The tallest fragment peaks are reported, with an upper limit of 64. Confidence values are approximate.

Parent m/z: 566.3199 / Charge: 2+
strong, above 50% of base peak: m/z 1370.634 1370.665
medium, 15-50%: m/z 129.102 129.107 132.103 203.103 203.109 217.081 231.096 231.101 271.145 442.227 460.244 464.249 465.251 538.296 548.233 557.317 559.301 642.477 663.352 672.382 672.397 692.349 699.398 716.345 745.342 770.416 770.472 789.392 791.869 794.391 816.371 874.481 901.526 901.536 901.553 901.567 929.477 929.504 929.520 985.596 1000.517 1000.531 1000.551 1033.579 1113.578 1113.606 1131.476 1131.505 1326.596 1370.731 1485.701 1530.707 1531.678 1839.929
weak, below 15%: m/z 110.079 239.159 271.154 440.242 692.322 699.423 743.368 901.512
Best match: TETKVLQEAL
Est. probability: 98%
Not ruled out: n/a
Modified residues: none | Elemental formula: C49H86N12O18 | Calculated mass: 1130.6183 Da | Precursor mass error: +6.1 ppm | Share of listed intensity explained: 19% | Backbone bonds with an ion: 6 of 9 | Organism: Homo sapiens | Residues the ladder does not order: T1-E2, T3-K4, Q7-E8
Matched peaks:
132.103: y1+
203.103: a2+
231.096: b2+
271.154: b5-H2O++
442.227: b4-H2O+
460.244: b4+
465.251: b8++
557.317: parent-H2O++
559.301: b5+
672.397: b6+
901.536: y8+
929.504: b8+
1000.531: b9+

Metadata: Biological source: Homo sapiens. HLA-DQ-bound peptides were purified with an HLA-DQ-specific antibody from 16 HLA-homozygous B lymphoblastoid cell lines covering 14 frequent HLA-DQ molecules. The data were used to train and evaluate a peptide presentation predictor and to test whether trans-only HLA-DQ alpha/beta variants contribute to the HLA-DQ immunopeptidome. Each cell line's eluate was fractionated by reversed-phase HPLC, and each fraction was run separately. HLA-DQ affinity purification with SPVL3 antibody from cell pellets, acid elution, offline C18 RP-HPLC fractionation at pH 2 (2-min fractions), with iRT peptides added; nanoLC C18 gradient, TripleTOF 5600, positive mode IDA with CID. Conditions of this sample: run type: fraction series; strain: IHW09084; material: HLA-homozygous B lymphoblastoid cells; medium: RPMI with 15% fetal bovine serum and sodium pyruvate; extract: HLA-DQ-bound peptides (SPVL3 antibody affinity eluate); fraction: RP-HPLC fraction 20. Enzyme: none (no digestion step). The spectra were recorded on TripleTOF 5600.